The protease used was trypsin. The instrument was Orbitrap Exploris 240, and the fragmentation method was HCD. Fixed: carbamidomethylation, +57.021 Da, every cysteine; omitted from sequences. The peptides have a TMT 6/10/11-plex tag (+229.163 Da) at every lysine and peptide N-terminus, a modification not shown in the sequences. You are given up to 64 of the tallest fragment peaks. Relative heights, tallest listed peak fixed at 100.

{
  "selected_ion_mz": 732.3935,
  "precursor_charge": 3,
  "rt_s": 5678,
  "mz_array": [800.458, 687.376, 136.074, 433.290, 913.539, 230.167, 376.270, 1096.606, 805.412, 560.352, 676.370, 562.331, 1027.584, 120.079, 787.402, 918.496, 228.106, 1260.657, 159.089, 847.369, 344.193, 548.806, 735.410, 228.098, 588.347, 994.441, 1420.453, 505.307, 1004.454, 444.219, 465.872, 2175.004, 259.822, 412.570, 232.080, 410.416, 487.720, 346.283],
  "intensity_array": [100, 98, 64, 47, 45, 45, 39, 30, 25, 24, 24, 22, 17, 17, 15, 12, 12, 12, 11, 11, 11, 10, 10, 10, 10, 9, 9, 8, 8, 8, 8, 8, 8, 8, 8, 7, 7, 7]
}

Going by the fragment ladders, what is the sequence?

The precursor appears at m/z 732.3935 with charge 3+; its neutral mass is 2194.159 Da.

y series | from C-terminus | start H2O + H+ (19.018):
y1 376.270: +357.252 = K(+229.16)
y2 433.290: +57.020 = G
y3 562.331: +129.041 = E
y4 676.370: +114.039 = N
y5 805.412: +129.042 = E
y6 918.496: +113.084 = L/I
Between the last y ion and the whole peptide (MH+): 1276.67 = an unread stretch

b ladder, read from the N-terminal end, beginning with a proton (1.007):
b ion 687.376: +686.369 = an unread stretch
b ion 800.458: +113.082 = L/I
b ion 913.539: +113.081 = L/I
b ion 1027.584: +114.045 = N

Given the precursor mass, the b ion at 1027.584 and the y ion at 918.496 break bonds that are 250.09 apart: a gap that could be S + Y

So far the sequence reads [gap 686.369]LLN[gap 250.09]LENEGK, with masses in place of the unread parts. L stands for leucine or isoleucine, which have the same mass.

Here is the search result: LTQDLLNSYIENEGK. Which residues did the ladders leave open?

The gap of 686.369 is [+229.1629]-LTQD, calculated 686.380.
The gap of 250.09 is SY, calculated 250.095.
The peptide's calculated mass is 2194.189 Da.

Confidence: 99%
Peak assignments: [(376.270, "y_1"), (433.290, "y_2"), (562.331, "y_3"), (676.370, "y_4"), (805.412, "y_5"), (918.496, "y_6"), (687.376, "b_4"), (800.458, "b_5"), (913.539, "b_6"), (1027.584, "b_7"), (787.402, "y_5-H2O"), (1096.606, "b_8-H2O"), (1260.657, "b_9-NH3"), (136.074, "imm. Y"), (230.167, "tag ion")]